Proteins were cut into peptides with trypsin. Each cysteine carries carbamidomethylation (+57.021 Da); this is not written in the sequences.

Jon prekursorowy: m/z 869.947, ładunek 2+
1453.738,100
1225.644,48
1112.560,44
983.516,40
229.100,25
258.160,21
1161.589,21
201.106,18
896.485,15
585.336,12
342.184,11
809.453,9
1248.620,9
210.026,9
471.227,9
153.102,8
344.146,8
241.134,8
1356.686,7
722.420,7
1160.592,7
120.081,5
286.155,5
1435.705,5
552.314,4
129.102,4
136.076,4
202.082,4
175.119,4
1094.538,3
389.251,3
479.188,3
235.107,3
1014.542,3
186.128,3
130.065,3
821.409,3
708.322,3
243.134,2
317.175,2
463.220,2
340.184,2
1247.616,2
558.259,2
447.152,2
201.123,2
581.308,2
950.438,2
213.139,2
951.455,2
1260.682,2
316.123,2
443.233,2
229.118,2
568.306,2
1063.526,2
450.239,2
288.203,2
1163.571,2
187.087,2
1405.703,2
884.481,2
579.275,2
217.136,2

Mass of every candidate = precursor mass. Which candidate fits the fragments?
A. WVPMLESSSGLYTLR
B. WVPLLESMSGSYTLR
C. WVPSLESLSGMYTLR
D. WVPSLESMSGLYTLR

Answer: A, WVPMLESSSGLYTLR. Per candidate, the matched b and y ions number 13 for A, 7 for B, 7 for C and 9 for D.

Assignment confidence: 99%
Assignments:
- imm. Y, 136.076
- y1, 175.119
- internal-PM-CO, 201.106
- internal-PM, 229.100
- internal-LE, 243.134
- a2, 258.160
- b2, 286.155
- y2, 288.203
- internal-PML, 342.184
- y3, 389.251
- internal-PMLE, 471.227
- y4, 552.314
- internal-PMLES, 558.259
- y6, 722.420
- y7, 809.453
- y8, 896.485
- y9, 983.516
- y10, 1112.560
- y11, 1225.644
- y12, 1356.686
- y13, 1453.738